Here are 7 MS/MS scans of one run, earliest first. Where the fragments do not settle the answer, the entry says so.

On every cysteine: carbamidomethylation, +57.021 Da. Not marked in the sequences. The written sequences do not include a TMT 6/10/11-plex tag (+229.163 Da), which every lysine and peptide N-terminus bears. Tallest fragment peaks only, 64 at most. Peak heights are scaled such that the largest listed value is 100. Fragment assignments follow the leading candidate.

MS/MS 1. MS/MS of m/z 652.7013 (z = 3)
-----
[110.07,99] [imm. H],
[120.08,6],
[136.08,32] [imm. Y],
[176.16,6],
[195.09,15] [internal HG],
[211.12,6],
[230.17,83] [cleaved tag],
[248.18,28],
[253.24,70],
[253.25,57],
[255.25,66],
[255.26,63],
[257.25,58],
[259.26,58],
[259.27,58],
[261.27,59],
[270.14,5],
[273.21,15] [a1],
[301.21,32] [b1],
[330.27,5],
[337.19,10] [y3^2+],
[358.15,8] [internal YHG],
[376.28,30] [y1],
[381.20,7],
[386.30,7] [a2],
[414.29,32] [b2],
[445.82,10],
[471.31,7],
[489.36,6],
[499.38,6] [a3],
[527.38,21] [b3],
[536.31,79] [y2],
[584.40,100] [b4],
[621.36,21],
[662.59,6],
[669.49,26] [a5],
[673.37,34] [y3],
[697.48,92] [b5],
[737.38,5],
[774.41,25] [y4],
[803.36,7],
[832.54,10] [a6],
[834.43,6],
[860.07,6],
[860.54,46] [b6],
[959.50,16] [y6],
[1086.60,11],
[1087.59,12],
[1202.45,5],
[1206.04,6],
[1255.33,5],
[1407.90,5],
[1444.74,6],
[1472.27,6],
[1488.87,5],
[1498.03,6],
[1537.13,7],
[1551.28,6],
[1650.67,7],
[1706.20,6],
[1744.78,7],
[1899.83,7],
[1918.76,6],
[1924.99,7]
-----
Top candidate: ALIGLYHGQTHCK
Confidence: 99%
Not ruled out: nothing close
Molecular formula: C82[13C]8H144N22[15N]2O22S | Monoisotopic mass: 1955.0817 Da | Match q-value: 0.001

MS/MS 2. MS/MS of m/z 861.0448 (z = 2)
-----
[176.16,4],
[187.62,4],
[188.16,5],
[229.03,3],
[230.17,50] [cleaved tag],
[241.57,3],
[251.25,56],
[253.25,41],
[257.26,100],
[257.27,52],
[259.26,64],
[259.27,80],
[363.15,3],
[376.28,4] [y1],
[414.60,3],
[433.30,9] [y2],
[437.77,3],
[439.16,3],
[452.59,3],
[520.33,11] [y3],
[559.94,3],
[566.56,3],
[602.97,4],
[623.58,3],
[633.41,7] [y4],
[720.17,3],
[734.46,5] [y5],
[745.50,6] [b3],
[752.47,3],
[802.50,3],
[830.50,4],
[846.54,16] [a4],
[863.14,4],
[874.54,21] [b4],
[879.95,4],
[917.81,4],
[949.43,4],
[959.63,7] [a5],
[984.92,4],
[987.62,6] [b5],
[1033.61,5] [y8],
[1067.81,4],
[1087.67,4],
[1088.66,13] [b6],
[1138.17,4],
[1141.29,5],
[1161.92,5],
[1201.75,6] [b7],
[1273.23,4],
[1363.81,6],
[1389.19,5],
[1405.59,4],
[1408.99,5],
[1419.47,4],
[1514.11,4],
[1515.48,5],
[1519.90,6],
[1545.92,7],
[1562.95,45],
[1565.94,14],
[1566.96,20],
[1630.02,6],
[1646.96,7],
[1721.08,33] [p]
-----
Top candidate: TKGEITISGK
Confidence: 90%
Not ruled out: nothing close
Molecular formula: C68[13C]12H140N15[15N]3O22 | Monoisotopic mass: 1720.0703 Da | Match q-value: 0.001

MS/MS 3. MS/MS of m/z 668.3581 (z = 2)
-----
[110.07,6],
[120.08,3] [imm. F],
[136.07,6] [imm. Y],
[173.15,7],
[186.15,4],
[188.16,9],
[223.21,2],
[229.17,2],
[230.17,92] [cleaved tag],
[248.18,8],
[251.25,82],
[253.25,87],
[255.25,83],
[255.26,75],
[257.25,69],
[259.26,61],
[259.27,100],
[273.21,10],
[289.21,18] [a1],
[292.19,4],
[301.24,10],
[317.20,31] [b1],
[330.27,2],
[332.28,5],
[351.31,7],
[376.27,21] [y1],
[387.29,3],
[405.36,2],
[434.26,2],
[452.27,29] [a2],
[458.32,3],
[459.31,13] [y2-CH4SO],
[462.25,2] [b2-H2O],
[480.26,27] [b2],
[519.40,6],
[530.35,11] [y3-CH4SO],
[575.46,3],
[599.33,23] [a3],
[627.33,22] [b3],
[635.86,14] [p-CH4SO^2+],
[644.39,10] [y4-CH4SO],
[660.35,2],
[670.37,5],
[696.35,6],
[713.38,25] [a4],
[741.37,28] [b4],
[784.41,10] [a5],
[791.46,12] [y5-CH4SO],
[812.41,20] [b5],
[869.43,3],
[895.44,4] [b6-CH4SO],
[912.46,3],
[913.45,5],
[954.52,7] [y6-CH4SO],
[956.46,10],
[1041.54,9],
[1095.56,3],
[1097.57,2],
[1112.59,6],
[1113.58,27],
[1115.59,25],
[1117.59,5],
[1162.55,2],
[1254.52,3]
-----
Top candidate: SYFNAM[+15.9949]K isolated at M+1
Confidence: 99%
Not ruled out: nothing close
Molecular formula: C55[13C]8H97N11[15N]2O16S | Monoisotopic mass: 1333.7106 Da | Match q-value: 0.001

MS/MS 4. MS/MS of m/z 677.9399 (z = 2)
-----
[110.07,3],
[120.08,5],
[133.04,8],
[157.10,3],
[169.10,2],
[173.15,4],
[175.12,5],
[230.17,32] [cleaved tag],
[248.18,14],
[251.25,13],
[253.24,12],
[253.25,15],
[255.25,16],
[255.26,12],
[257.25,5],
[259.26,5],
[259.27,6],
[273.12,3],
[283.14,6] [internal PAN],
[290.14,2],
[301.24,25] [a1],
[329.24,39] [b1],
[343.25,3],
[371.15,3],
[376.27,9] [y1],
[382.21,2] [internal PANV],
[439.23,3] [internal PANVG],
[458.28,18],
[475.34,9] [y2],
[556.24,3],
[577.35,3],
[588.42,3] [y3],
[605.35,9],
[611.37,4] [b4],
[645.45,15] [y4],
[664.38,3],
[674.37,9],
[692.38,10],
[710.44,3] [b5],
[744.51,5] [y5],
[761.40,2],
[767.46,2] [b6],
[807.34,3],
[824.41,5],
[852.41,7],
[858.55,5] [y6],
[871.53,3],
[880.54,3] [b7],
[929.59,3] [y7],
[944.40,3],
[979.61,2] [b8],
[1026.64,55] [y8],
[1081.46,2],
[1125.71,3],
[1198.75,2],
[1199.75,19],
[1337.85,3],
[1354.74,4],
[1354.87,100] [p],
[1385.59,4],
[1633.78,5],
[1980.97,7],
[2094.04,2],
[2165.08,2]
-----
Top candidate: VPANVGLVK
Confidence: 75%
Not ruled out: other 25%

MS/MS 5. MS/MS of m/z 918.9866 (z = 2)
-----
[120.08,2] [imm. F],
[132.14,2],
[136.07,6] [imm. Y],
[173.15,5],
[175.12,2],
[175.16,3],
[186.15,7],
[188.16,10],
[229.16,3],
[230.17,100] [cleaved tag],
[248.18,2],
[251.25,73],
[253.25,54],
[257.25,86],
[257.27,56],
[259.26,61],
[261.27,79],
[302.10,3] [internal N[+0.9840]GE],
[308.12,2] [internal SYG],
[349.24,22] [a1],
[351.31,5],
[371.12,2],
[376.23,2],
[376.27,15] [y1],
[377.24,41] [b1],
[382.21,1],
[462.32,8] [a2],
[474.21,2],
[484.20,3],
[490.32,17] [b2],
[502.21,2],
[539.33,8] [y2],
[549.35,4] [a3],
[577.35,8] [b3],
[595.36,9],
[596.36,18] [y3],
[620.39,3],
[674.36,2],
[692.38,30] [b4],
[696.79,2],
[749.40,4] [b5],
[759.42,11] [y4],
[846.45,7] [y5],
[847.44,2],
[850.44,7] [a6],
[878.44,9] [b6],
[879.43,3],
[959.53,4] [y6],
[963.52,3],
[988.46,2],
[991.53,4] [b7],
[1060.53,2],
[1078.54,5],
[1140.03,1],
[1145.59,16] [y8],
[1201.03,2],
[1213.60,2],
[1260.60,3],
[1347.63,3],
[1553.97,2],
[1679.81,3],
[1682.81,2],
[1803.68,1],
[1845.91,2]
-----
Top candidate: FLSN[+0.9840]GELSYGYK
Confidence: 99%
Not ruled out: nothing close
Molecular formula: C80[13C]8H131N15[15N]2O25 | Monoisotopic mass: 1835.9711 Da | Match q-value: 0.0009

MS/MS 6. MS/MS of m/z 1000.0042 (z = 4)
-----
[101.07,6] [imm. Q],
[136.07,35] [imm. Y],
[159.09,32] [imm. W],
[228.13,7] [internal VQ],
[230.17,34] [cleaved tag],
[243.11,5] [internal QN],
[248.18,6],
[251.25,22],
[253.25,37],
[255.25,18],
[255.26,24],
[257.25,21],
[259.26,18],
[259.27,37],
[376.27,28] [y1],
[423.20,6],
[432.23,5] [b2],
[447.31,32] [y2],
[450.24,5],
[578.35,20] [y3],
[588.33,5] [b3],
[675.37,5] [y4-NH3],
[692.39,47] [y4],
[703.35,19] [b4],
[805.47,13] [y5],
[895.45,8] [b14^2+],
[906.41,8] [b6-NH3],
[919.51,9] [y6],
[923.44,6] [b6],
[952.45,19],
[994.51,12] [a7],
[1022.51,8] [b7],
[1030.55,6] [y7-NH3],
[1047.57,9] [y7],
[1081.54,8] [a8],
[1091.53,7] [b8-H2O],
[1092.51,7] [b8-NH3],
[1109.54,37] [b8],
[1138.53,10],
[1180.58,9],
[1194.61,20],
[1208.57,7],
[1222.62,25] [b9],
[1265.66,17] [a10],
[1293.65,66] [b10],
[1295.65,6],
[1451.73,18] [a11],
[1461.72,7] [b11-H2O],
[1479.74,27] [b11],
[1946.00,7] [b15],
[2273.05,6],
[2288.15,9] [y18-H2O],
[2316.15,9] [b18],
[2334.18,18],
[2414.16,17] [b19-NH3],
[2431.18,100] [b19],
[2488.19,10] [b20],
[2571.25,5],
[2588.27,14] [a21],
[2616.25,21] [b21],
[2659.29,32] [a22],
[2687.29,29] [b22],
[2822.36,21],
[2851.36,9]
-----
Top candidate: SDRDGYVSIAWPNVRPSWN[+0.9840]GQAYVQNINMAK isolated at M+1
Confidence: 85%
Not ruled out: other 15%
Molecular formula: C172[13C]8H273N47[15N]2O52S | Monoisotopic mass: 3995.0154 Da

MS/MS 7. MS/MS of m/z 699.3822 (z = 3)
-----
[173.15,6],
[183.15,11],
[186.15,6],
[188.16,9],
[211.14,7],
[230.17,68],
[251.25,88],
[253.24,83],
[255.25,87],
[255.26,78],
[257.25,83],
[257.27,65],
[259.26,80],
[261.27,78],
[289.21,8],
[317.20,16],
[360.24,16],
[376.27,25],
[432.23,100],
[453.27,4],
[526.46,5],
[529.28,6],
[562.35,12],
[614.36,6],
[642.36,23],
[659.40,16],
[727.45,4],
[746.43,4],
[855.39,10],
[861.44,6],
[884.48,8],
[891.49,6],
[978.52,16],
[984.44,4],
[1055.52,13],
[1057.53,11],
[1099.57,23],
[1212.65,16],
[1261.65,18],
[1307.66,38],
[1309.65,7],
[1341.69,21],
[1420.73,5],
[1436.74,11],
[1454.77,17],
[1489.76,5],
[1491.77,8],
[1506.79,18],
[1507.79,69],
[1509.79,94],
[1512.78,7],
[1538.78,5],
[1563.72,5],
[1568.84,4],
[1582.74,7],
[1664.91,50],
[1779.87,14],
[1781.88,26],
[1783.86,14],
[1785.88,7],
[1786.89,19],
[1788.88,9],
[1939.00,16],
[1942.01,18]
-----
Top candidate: no peptide assigned

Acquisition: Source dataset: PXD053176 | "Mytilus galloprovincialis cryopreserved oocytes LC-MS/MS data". The sample comes from Mytilus galloprovincialis. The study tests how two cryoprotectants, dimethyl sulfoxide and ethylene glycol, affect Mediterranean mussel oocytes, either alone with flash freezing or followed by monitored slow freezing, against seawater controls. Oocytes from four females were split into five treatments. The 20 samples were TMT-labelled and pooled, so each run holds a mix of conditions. Sample details: material: oocytes; multiplexed conditions: seawater control, DMSO 1.5 M, ethylene glycol 1.5 M, each cryoprotectant with flash freezing or monitored slow freezing; fraction: 7. Digestion enzyme: trypsin. MS instrument: LTQ Orbitrap Elite.